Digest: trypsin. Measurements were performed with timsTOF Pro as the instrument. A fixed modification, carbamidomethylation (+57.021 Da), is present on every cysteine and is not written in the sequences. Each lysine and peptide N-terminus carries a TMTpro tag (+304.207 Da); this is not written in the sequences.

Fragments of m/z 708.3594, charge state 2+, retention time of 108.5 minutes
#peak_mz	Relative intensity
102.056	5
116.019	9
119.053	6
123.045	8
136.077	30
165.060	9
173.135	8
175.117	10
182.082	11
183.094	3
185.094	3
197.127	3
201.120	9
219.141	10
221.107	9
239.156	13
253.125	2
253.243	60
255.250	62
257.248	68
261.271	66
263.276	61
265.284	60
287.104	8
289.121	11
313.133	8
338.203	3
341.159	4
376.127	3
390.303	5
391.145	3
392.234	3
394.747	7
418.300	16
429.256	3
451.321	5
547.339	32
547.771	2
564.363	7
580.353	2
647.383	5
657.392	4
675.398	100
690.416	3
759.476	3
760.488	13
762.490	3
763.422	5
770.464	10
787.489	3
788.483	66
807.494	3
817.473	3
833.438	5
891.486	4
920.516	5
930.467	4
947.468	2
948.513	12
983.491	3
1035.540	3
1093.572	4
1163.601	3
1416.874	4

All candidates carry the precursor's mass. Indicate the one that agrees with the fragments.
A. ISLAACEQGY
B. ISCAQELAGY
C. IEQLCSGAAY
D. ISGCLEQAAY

Answer: C
The matched b and y ions number 4 for A, 2 for B, 8 for C and 3 for D.

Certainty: 0.99
Fragment ions: 102.056 is imm(E) | 136.077 is imm(Y) | 182.082 is y1 | 376.127 is int(CSGA) | 390.303 is a1 | 418.300 is b1 | 547.339 is b2 | 657.392 is b3-18 | 675.398 is b3 | 760.488 is a4 | 770.464 is b4-18 | 788.483 is b4 | 920.516 is a5 | 948.513 is b5 | 1035.540 is b6 | 1163.601 is b8